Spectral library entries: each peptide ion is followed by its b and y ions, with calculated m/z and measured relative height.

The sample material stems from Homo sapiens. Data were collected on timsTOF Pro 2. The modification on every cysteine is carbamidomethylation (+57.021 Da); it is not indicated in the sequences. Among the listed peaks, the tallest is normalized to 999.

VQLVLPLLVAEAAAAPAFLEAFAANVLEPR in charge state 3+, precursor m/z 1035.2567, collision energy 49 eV
{272.17, 151} = y2
{341.22, 197} = b3
{401.21, 182} = y3
{440.29, 620} = b4
{514.30, 515} = y4
{608.82, 999} = y11²⁺
{727.41, 151} = y6
{763.51, 166} = b7
{798.45, 439} = y7
{876.59, 848} = b8
{1016.55, 469} = y9
{1046.70, 318} = b10
{1087.59, 560} = y10
{1332.74, 151} = y26²⁺

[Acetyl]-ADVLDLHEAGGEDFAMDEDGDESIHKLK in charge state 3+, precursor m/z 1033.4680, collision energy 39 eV
{328.15, 723} = b3
{513.78, 689} = y9²⁺
{525.35, 172} = y4
{556.26, 999} = b5
{669.35, 500} = b6
{758.85, 964} = y13²⁺
{935.45, 637} = b8
{1036.92, 758} = b19²⁺
{1046.96, 775} = y19²⁺
{1065.43, 379} = b20²⁺
{1147.00, 448} = y21²⁺
{1215.53, 172} = y22²⁺
{1272.07, 362} = y23²⁺
{1329.58, 207} = y24²⁺
{1364.60, 603} = b13
{1385.65, 706} = y12
{1516.69, 413} = y13

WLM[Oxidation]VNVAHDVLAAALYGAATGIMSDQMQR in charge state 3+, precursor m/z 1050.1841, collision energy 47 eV
{683.35, 372} = b12²⁺
{718.87, 319} = b13²⁺
{754.39, 255} = b14²⁺
{764.34, 244} = y6
{895.38, 234} = y7
{920.97, 319} = b17²⁺
{956.49, 128} = b18²⁺
{967.48, 404} = b8
{992.01, 468} = b19²⁺
{1008.46, 117} = y8
{1042.54, 223} = b20²⁺
{1065.48, 584} = y9
{1166.53, 999} = y10
{1294.66, 510} = b11
{1308.60, 319} = y12
{1365.62, 393} = y13

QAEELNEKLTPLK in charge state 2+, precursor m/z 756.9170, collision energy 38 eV
{200.10, 376} = b2
{260.20, 62} = y2
{329.15, 173} = b3
{357.25, 999} = y3
{458.19, 62} = b4
{458.30, 592} = y4
{571.27, 142} = b5
{571.38, 204} = y5
{685.32, 296} = b6
{699.48, 240} = y6
{814.36, 339} = b7
{828.52, 376} = y7
{942.45, 284} = b8
{942.56, 271} = y8
{1055.54, 253} = b9
{1055.65, 389} = y9
{1156.58, 253} = b10
{1184.69, 314} = y10
{1313.73, 228} = y11
{1366.72, 68} = b12
{1384.77, 204} = y12

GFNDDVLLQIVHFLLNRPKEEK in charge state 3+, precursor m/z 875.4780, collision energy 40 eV
{205.10, 468} = b2
{319.14, 166} = b3
{434.17, 579} = b4
{450.75, 682} = y7²⁺
{533.29, 79} = y4
{549.19, 380} = b5
{563.83, 587} = y9²⁺
{630.35, 79} = y5
{637.37, 563} = y10²⁺
{648.26, 222} = b6
{705.90, 79} = y11²⁺
{755.43, 333} = y12²⁺
{761.35, 95} = b7
{786.45, 341} = y6
{811.97, 190} = y13²⁺
{874.43, 341} = b8
{876.00, 341} = y14²⁺
{900.49, 87} = y7
{919.99, 428} = b16²⁺
{932.54, 341} = y15²⁺
{989.09, 999} = y16²⁺
{1002.49, 174} = b9
{1013.57, 87} = y8
{1038.62, 206} = y17²⁺
{1046.57, 682} = b18²⁺
{1096.13, 285} = y18²⁺
{1115.57, 222} = b10
{1126.66, 206} = y9
{1153.65, 357} = y19²⁺
{1210.67, 452} = y20²⁺
{1214.64, 87} = b11
{1273.73, 293} = y10
{1351.70, 166} = b12
{1410.79, 539} = y11
{1509.85, 174} = y12
{1611.85, 222} = b14

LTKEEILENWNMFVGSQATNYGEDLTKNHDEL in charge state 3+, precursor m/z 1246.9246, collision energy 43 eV
{714.40, 394} = b6
{717.33, 619} = y12²⁺
{856.42, 295} = y7
{956.53, 774} = b8
{1119.52, 394} = y20²⁺
{1185.04, 999} = y21²⁺
{1242.06, 310} = y22²⁺
{1270.59, 295} = y11
{1335.10, 563} = y23²⁺
{1392.12, 366} = y24²⁺
{1456.64, 338} = y25²⁺
{1569.73, 141} = y27²⁺

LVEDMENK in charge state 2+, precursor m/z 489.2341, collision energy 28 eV
{261.16, 999} = y2
{390.20, 652} = y3
{457.23, 420} = b4
{521.24, 796} = y4
{636.27, 145} = y5
{765.31, 145} = y6
{864.38, 637} = y7

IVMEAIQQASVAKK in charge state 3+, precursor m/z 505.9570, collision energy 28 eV
{213.16, 764} = b2
{275.21, 162} = y2
{430.25, 367} = y8²⁺
{473.24, 294} = b4
{486.80, 162} = y9²⁺
{522.31, 176} = y10²⁺
{532.35, 382} = y5
{544.28, 543} = b5
{586.84, 999} = y11²⁺
{603.38, 514} = y6
{652.36, 338} = y12²⁺
{731.44, 397} = y7
{785.42, 176} = b7
{859.50, 338} = y8
{972.58, 162} = y9
{1043.62, 162} = y10
{1172.66, 147} = y11

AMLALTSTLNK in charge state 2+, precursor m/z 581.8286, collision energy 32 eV
{203.08, 160} = b2
{261.16, 314} = y2
{316.17, 350} = b3
{374.24, 190} = y3
{387.21, 153} = b4
{475.29, 277} = y4
{562.32, 292} = y5
{663.37, 999} = y6
{776.45, 343} = y7
{847.49, 95} = y8
{960.57, 613} = y9

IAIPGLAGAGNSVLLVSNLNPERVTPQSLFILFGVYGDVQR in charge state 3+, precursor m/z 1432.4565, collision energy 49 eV
{517.27, 180} = y4
{636.41, 999} = b7
{737.36, 164} = y6
{821.49, 344} = b10
{836.43, 344} = y7
{1153.60, 410} = y10
{1234.72, 180} = b14
{1347.80, 180} = b15
{1385.27, 786} = b28²⁺
{1571.88, 180} = b31²⁺
{1628.43, 164} = b32²⁺

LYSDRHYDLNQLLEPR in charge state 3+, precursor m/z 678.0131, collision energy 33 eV
{272.17, 500} = y2
{401.21, 895} = y3
{468.22, 465} = b7²⁺
{479.21, 139} = b4
{514.30, 581} = y4
{525.74, 651} = b8²⁺
{582.28, 407} = b9²⁺
{627.38, 465} = y5
{639.30, 116} = b10²⁺
{703.33, 488} = b11²⁺
{755.44, 314} = y6
{759.87, 999} = b12²⁺
{772.37, 604} = b6
{878.44, 593} = y14²⁺
{935.44, 569} = b7
{959.97, 128} = y15²⁺
{982.57, 430} = y8
{1050.46, 488} = b8
{1097.59, 616} = y9

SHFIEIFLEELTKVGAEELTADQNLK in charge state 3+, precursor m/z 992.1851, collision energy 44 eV
{225.10, 957} = b2
{372.17, 510} = b3
{485.25, 213} = b4
{502.30, 234} = y4
{614.29, 850} = b5
{617.33, 213} = y5
{688.36, 850} = y6
{727.38, 553} = b6
{758.40, 489} = y14²⁺
{789.41, 425} = y7
{794.42, 701} = b13²⁺
{843.96, 425} = b14²⁺
{874.45, 468} = b7
{987.53, 553} = b8
{1051.05, 446} = y19²⁺
{1116.57, 298} = b9
{1124.59, 213} = y20²⁺
{1144.10, 999} = b20²⁺
{1231.62, 468} = y11
{1237.13, 489} = b22²⁺
{1245.61, 574} = b10
{1245.65, 935} = y22²⁺
{1288.64, 234} = y12
{1358.70, 510} = b11
{1375.73, 553} = y24²⁺
{1387.71, 489} = y13

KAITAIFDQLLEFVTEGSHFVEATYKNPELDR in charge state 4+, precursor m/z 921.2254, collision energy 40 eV
{313.22, 214} = b3
{373.23, 544} = b7²⁺
{403.23, 616} = y3
{414.27, 241} = b4
{436.24, 580} = y7²⁺
{485.31, 606} = b5
{494.78, 410} = b9²⁺
{517.77, 375} = y8²⁺
{551.32, 820} = b10²⁺
{598.39, 999} = b6
{603.81, 473} = y10²⁺
{607.86, 196} = b11²⁺
{629.33, 375} = y5
{668.33, 89} = y11²⁺
{672.38, 606} = b12²⁺
{743.37, 482} = y6
{745.46, 89} = b7
{745.92, 196} = b13²⁺
{791.40, 633} = y13²⁺
{795.45, 856} = b14²⁺
{860.49, 205} = b8
{871.46, 482} = y7
{903.44, 455} = y15²⁺
{931.96, 232} = y16²⁺
{988.55, 321} = b9
{996.48, 500} = y17²⁺
{1034.53, 294} = y8
{1047.00, 553} = y18²⁺
{1096.53, 508} = y19²⁺
{1101.63, 366} = b10
{1124.59, 232} = b20²⁺
{1135.57, 205} = y9
{1170.07, 598} = y20²⁺
{1174.12, 321} = b21²⁺
{1206.61, 98} = y10
{1214.71, 214} = b11
{1234.59, 107} = y21²⁺
{1291.13, 205} = y22²⁺
{1324.68, 107} = b24²⁺
{1335.65, 125} = y11
{1343.76, 107} = b12
{1434.72, 285} = y12
{1469.22, 508} = y25²⁺
{1490.83, 205} = b13
{1581.79, 89} = y13
{1589.89, 348} = b14